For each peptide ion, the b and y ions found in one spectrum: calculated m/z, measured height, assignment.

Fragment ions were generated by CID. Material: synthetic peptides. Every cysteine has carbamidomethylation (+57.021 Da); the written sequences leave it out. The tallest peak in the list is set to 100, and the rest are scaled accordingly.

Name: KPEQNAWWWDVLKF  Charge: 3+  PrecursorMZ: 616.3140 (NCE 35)
242.13 / 2.0 b_4 2+;
294.18 / 5.0 y_2;
355.20 / 1.0 b_3;
404.22 / 3.0 y_6 2+;
407.27 / 3.0 y_3;
427.71 / 2.0 b_7 2+;
483.26 / 3.0 b_4;
497.26 / 6.0 y_7 2+;
506.33 / 4.0 y_4;
520.75 / 6.0 b_8 2+;
590.30 / 8.0 y_8 2+;
597.30 / 4.0 b_5;
621.36 / 1.0 y_5;
668.34 / 3.0 b_6;
671.30 / 3.0 b_10 2+;
720.84 / 3.0 b_11 2+;
777.38 / 25.0 b_12 2+;
807.44 / 10.0 y_6;
841.43 / 100.0 b_13 2+;
854.42 / 4.0 b_7;
859.92 / 1.0 y_13 2+;
993.52 / 3.0 y_7;
1040.49 / 2.0 b_8

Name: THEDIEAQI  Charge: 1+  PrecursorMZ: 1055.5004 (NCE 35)
368.16 / 4.0 b_3;
483.18 / 10.0 b_4;
596.27 / 23.0 b_5;
725.31 / 39.0 b_6;
796.35 / 54.0 b_7;
817.39 / 3.0 y_7;
924.41 / 100.0 b_8;
954.45 / 1.0 y_8

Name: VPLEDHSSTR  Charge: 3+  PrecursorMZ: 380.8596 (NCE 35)
197.13 / 4.3 b_2;
294.15 / 2.1 y_5 2+;
351.66 / 4.3 y_6 2+;
363.20 / 3.2 y_3;
389.69 / 1.1 b_7 2+;
416.18 / 3.2 y_7 2+;
450.23 / 4.3 y_4;
472.73 / 47.9 y_8 2+;
521.25 / 100.0 y_9 2+

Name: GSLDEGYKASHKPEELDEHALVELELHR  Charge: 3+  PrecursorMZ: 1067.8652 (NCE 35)
425.26 / 12.0 y_3;
502.21 / 2.0 b_5;
504.80 / 1.0 y_8 2+;
540.31 / 2.0 y_9 2+;
554.30 / 9.0 y_4;
559.24 / 2.0 b_6;
608.84 / 11.0 y_10 2+;
637.31 / 3.0 b_12 2+;
667.39 / 24.0 y_5;
673.36 / 16.0 y_11 2+;
722.30 / 7.0 b_7;
730.88 / 3.0 y_12 2+;
750.36 / 4.0 b_14 2+;
787.42 / 11.0 y_13 2+;
796.43 / 50.0 y_6;
814.88 / 10.0 b_15 2+;
850.39 / 9.0 b_8;
851.94 / 8.0 y_14 2+;
871.42 / 14.0 b_16 2+;
895.50 / 56.0 y_7;
916.46 / 4.0 y_15 2+;
921.43 / 25.0 b_9;
928.94 / 33.0 b_17 2+;
964.99 / 100.0 y_16 2+;
993.46 / 24.0 b_18 2+;
1008.58 / 77.0 y_8;
1029.04 / 21.0 y_17 2+;
1079.62 / 43.0 y_9;
1097.51 / 60.0 b_20 2+;
1141.08 / 27.0 y_19 2+;
1145.52 / 21.0 b_11;
1154.05 / 53.0 b_21 2+;
1176.60 / 49.0 y_20 2+;
1203.58 / 50.0 b_22 2+;
1216.68 / 24.0 y_10;
1240.65 / 21.0 y_21 2+;
1268.10 / 30.0 b_23 2+;
1273.62 / 60.0 b_12;
1322.18 / 6.0 y_22 2+;
1324.65 / 14.0 b_24 2+;
1345.72 / 29.0 y_11;
1350.69 / 7.0 y_23 2+;
1370.67 / 2.0 b_13;
1389.17 / 39.0 b_25 2+;
1415.21 / 6.0 y_24 2+;
1445.71 / 11.0 b_26 2+;
1460.75 / 17.0 y_12;
1472.73 / 6.0 y_25 2+;
1499.71 / 6.0 b_14;
1514.24 / 26.0 b_27 2+;
1529.27 / 3.0 y_26 2+;
1573.83 / 5.0 y_13;
1628.76 / 5.0 b_15;
1702.88 / 2.0 y_14;
1741.84 / 2.0 b_16;
1856.87 / 7.0 b_17;
1928.97 / 8.0 y_16;
1985.91 / 4.0 b_18